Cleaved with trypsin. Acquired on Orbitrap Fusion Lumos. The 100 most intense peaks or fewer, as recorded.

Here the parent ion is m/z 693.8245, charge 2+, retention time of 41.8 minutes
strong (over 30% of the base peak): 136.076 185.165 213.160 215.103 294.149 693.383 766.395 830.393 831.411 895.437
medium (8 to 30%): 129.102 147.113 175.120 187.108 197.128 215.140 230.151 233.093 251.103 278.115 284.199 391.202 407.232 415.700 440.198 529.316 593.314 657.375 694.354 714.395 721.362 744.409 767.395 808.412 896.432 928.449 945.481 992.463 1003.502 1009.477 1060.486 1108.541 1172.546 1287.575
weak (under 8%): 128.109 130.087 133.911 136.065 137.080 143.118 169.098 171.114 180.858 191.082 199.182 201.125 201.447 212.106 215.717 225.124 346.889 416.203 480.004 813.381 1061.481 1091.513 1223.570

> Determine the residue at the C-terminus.
That is lysine (K).

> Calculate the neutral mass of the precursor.
1385.634 Da, from (m/z − 1.00728) × 2.

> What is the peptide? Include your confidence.
VDYNSSQWLM(ox)K
Chance of being right: 99%
Also possible: none

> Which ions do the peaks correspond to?
m/z 129.102: y1-H2O
m/z 130.087: y1-NH3
m/z 136.076: imm Y
m/z 137.080: imm Y isotope
m/z 147.113: y1
m/z 187.108: a2
m/z 215.103: b2
m/z 230.151: y2-CH4SO
m/z 294.149: y2
m/z 407.232: y3
m/z 529.316: y4-CH4SO
m/z 593.314: y4
m/z 657.375: y5-CH4SO
m/z 721.362: y5
m/z 744.409: y6-CH4SO
m/z 808.412: y6
m/z 895.437: y7
m/z 945.481: y8-CH4SO
m/z 992.463: y8-NH3
m/z 1009.477: y8
m/z 1108.541: y9-CH4SO
m/z 1172.546: y9
m/z 1223.570: y10-CH4SO
m/z 1287.575: y10

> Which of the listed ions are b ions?
b2.

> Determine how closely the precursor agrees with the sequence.
Calculated m/z 693.8216 implies an error of +4.2 ppm.

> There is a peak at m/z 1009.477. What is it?
m/z 1009.477 is identified as y8, representing the last 8 residues (NSSQWLMK), charge 1+.